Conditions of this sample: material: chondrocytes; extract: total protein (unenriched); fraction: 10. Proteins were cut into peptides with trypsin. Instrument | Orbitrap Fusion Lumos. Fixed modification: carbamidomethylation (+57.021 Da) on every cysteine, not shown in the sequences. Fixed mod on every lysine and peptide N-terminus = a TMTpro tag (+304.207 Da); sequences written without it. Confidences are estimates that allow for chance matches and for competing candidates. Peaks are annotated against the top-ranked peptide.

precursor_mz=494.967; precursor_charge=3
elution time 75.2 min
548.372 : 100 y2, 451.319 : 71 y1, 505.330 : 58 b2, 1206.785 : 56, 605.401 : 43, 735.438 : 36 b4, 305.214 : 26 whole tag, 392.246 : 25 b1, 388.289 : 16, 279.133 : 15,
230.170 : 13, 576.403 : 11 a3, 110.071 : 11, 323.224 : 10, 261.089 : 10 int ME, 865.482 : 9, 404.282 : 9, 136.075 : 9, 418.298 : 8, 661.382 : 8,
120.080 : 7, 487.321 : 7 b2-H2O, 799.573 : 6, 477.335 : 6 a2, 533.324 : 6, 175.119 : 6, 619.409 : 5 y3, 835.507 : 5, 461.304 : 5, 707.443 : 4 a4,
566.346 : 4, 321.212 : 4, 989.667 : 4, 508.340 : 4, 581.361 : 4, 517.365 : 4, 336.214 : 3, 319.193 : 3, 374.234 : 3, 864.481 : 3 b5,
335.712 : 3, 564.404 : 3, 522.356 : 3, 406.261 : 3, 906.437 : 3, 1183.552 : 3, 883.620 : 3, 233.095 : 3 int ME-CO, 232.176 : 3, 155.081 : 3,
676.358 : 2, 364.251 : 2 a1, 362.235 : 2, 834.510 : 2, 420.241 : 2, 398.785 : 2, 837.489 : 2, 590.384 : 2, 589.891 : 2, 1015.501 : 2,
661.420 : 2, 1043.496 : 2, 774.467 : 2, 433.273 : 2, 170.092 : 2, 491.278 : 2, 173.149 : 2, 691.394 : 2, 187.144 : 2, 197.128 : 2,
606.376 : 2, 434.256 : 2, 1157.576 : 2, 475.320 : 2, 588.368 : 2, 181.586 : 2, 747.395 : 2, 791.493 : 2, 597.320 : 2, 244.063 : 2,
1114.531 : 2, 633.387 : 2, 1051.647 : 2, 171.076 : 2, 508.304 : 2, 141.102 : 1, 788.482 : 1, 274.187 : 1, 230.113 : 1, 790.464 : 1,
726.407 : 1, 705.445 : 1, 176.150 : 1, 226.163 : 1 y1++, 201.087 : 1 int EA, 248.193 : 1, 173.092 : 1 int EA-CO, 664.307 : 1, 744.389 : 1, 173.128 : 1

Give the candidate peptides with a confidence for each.
1. SLVMEAPK (prob. 95%)

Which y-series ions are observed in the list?
y1, y2 and y3.